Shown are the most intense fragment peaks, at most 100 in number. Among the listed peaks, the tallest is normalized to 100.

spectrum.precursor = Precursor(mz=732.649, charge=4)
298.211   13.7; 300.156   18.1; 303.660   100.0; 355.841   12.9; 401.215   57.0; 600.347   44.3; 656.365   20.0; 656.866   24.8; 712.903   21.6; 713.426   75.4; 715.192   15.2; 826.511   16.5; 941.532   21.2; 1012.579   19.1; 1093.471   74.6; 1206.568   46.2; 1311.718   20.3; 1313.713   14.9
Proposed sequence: DKIQSEYNDLLALIADLADILAKPER
Probability correct: 90%
Also possible: -
Modifications: none
Formula: C130H215N33O43
Monoisotopic mass: 2926.5652 Da
Bond coverage: 10 of 25
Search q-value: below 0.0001
Protein: DNA gyrase subunit A (gyrA, A0A0D6A8N6)
Organism: Streptococcus mutans
Measured neutral mass: 2926.567 Da
Residues whose order the peaks leave open: D1-D9, L11-L13, A15-L17, A22-K23, P24-R26
Peaks accounted for: {"401.215": "y3+", "600.347": "y5+", "713.426": "y6+", "826.511": "y7+", "941.532": "y8+", "1012.579": "y9+", "1311.718": "y12+", "656.365": "y12++", "712.903": "y13++", "1093.471": "b9+", "1206.568": "b10+", "298.211": "int. LLA", "300.156": "int. IAD", "656.866": "y12++ M+1"}

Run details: organism=Streptococcus mutans serotype C. Sample details: material: cytoplasmic membrane; medium: Terleckyj defined medium; genotype: wild type. The proteins had been digested by trypsin. These spectra were measured on Q Exactive HF.